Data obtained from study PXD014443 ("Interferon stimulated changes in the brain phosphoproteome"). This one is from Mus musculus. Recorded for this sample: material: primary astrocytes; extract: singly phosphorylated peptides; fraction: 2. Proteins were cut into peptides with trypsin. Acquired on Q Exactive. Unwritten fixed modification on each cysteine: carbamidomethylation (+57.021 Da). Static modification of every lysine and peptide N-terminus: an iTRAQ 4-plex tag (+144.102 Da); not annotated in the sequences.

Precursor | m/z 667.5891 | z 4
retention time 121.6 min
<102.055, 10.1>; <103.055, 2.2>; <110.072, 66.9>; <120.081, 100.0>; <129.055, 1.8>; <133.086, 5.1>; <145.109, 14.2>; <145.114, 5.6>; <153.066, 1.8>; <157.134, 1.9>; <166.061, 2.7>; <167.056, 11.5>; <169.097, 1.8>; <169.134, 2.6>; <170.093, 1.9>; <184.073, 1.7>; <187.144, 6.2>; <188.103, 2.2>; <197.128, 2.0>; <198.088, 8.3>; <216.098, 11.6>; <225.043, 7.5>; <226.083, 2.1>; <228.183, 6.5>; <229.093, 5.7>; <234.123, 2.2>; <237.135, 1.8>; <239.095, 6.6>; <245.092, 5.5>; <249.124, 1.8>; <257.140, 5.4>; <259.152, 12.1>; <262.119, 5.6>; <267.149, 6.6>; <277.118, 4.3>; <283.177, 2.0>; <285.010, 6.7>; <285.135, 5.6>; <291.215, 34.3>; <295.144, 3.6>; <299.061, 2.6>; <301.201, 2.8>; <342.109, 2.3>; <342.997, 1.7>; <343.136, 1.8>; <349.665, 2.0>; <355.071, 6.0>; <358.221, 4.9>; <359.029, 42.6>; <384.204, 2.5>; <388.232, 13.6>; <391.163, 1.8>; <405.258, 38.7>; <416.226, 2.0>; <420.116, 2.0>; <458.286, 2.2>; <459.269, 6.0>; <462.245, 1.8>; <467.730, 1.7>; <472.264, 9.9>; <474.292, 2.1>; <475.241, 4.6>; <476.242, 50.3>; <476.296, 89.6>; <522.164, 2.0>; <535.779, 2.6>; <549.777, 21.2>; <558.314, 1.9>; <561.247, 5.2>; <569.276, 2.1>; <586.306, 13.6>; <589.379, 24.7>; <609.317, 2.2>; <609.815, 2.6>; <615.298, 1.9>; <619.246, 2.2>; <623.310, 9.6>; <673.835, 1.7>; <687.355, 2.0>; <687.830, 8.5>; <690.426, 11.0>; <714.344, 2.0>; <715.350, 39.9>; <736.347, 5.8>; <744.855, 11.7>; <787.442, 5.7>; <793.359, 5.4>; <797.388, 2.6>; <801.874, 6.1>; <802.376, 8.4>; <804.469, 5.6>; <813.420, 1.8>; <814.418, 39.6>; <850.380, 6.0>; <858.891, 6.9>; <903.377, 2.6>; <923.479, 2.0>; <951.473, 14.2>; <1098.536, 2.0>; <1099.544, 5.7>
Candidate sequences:
1. NVNNEVHFFENNNFNTIANK (fairly high)
Modified residues: only the fixed ones; Calculated mass: 2666.3081 Da; Error: +7.2 ppm; Explained intensity: 81%; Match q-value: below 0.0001; Measured neutral mass: 2666.327 Da; Residues whose order the peaks leave open: none
Peak annotations: 102.06 (imm(E)), 110.07 (imm(H)), 120.08 (imm(F)), 145.11 (intact tag), 188.10 (int NT-28), 198.09 (int NT-18), 216.10 (int NT), 229.09 (int NN), 234.12 (int NF-28), 237.14 (int VH), 249.12 (int FE-28), 257.14 (int HF-28), 259.15 (b1), 262.12 (int NF), 267.15 (int FF-28), 277.12 (int FE), 285.14 (int HF), 291.22 (y1), 295.14 (int FF), 343.14 (int NNN), 358.22 (b2), 384.20 (int VHF), 388.23 (y2-17), 391.16 (int FEN), 405.26 (y2), 458.29 (y3-18), 459.27 (y3-17), 467.73 (b7-17^2+), 472.26 (b3), 476.24 (b7^2+), 476.30 (y3), 549.78 (b8^2+), 558.31 (a4), 561.25 (int HFFE), 569.28 (b4-17), 586.31 (b4), 589.38 (y4), 623.31 (b9^2+), 687.36 (a5), 687.83 (b10^2+), 690.43 (y5), 715.35 (b5), 736.35 (b11-17^2+), 744.86 (b11^2+), 787.44 (y6-17), 793.36 (b12-17^2+), 797.39 (b6-17), 801.87 (b12^2+), 802.38 (b12^2+ isotope), 804.47 (y6), 814.42 (b6), 850.38 (b13-17^2+), 858.89 (b13^2+), 923.48 (a7), 951.47 (b7), 1098.54 (b8)